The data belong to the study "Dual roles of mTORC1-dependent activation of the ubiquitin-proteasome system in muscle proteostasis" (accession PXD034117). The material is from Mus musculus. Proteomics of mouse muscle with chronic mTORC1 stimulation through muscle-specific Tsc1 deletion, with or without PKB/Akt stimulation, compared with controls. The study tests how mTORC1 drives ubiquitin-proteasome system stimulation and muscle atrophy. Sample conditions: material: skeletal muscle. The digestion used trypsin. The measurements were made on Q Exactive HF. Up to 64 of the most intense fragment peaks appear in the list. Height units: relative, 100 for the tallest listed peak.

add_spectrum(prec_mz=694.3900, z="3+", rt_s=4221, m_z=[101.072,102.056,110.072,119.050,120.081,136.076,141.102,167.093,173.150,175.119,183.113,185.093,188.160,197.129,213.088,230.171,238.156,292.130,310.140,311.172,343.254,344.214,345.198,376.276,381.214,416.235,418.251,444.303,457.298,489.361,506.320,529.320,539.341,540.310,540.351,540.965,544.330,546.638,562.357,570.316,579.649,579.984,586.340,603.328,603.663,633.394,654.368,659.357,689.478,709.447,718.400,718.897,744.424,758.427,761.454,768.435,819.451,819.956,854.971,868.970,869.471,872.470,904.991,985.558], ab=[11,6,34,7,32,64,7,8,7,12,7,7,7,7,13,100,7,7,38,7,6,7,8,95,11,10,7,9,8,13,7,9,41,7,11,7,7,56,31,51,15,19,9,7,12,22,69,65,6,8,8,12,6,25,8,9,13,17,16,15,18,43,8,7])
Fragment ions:
376.276 → y1+ +K(tmt)
562.357 → y2+ +W
633.394 → y3+ +A
761.454 → y4+ +Q
869.471 → y13++
579.984 → y13+++
344.214 → b1+ +(tmt)-N
457.298 → b2+ +L
544.330 → b3+ +S
659.357 → b4+ +D
758.427 → b5+ +V
872.470 → b6+ +N
985.558 → b7+ +L
744.424 → y4-NH3+
101.072 → imm(Q)
136.076 → imm(Y)
230.171 → whole tag
Call: (tmt)-NLSDVNLTAYQAWK(tmt)
ID confidence: near certain
Alternatives: none close
Modified residues: a TMT 6/10/11-plex tag on the N-terminus and a TMT 6/10/11-plex tag on K14; Mass error: +5.9 ppm; Matched intensity: 44%; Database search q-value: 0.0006; Taxon: Mus musculus; Residues the ladder does not order: T8-Y10